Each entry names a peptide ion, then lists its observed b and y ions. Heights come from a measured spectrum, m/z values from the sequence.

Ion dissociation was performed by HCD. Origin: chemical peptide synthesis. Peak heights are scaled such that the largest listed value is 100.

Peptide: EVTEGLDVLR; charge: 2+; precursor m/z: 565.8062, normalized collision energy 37
175.119 38 y1
229.118 14 b2
288.203 12 y2
330.166 2 b3
387.271 33 y3
501.285 2 y9^2
502.298 28 y4
516.230 3 b5
615.382 13 y5
672.404 100 y6
801.446 32 y7
902.494 71 y8
1001.563 2 y9

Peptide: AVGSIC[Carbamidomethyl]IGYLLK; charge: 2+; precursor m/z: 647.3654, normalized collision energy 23
147.113 10 y1
171.113 40 b2
228.134 10 b3
260.197 9 y2
315.166 14 b4
373.281 8 y3
428.250 10 b5
433.744 2 y7^2
490.286 8 y8^2
533.802 2 y9^2
536.344 8 y4
562.313 29 y10^2
588.281 4 b6
593.366 29 y5
611.847 11 y11^2
701.365 6 b7
706.450 14 y6
758.387 2 b8
866.480 66 y7
921.450 3 b9
979.565 23 y8
1034.534 3 b10
1066.597 12 y9
1123.618 100 y10
1147.618 4 b11

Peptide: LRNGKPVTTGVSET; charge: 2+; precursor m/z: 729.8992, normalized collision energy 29
120.066 5 y1
249.108 6 y2
270.192 7 b2
336.140 13 y3
384.235 5 b3
433.764 9 b8^2
441.257 6 b4
484.288 9 b9^2
492.230 4 y5
512.799 19 b10^2
562.333 72 b11^2
569.352 95 b5
593.278 11 y6
605.849 42 b12^2
670.370 100 b13^2
694.325 16 y7
765.473 45 b7
866.521 16 b8
890.447 33 y9
967.568 15 b9
1024.590 11 b10
1123.658 28 b11
1189.606 4 y12
1210.690 6 b12

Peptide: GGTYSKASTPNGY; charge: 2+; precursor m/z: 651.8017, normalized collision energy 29
115.050 1 b2
182.081 31 y1
216.098 23 b3
239.103 41 y2
353.146 12 y3
379.161 4 b4
450.198 100 y4
466.193 9 b5
475.733 3 b10^2
532.754 3 b11^2
544.256 2 y10^2
551.246 25 y5
561.265 10 b12^2
594.288 8 b6
665.325 22 b7
709.315 2 y7
752.357 21 b8
837.410 13 y8
853.405 55 b9
924.442 28 y9
950.458 2 b10
1064.501 12 b11
1087.505 10 y10
1121.522 6 b12

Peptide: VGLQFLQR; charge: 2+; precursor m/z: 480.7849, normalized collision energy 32
157.097 16 b2
175.119 20 y1
270.181 10 b3
282.169 1 y4^2
303.178 18 y2
346.198 3 y5^2
398.240 3 b4
402.740 2 y6^2
416.262 30 y3
431.251 1 y7^2
545.308 2 b5
563.330 100 y4
691.389 81 y5
786.451 1 b7
804.473 18 y6
861.494 78 y7

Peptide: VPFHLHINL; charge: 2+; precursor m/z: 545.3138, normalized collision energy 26
132.102 5 y1
197.128 11 b2
246.145 24 y2
344.197 4 b3
359.229 6 y3
366.203 3 b6^2
373.719 3 y6^2
422.745 8 b7^2
447.253 7 y7^2
479.767 40 b8^2
481.256 3 b4
495.780 100 y8^2
496.288 53 y4
594.340 5 b5
609.372 8 y5
731.399 24 b6
746.431 12 y6
844.483 23 b7
893.499 24 y7
990.552 13 y8

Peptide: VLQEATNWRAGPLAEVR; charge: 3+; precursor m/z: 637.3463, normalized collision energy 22
175.119 1 y1
213.160 27 b2
274.187 4 y2
341.218 13 b3
342.706 3 y6^2
403.230 1 y3
470.261 5 b4
474.267 1 y4
484.785 4 y9^2
541.298 5 b5
549.788 2 b9^2
577.825 7 y10^2
585.307 1 b10^2
587.351 1 y5
613.817 1 b11^2
634.847 9 y11^2
642.346 1 b6
684.404 2 y6
685.370 23 y12^2
720.889 29 y13^2
741.425 1 y7
756.389 1 b7
785.410 61 y14^2
812.462 2 y8
818.926 1 b15^2
849.440 100 y15^2
905.982 6 y16^2
1226.628 1 b11

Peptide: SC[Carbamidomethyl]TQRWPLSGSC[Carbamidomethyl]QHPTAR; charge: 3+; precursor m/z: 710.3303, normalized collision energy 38
175.119 38 y1
246.156 6 y2
248.070 16 b2
291.161 5 y5^2
410.182 4 b6^2
444.257 100 y4
458.708 6 b7^2
581.315 28 y5
633.277 38 b5
655.817 4 y12^2
709.374 6 y6
819.357 25 b6
869.405 16 y7
890.937 6 y15^2
941.460 15 y16^2
956.437 7 y8
1013.458 23 y9
1029.493 5 b8
1100.490 24 y10
1173.547 4 b10
1213.574 4 y11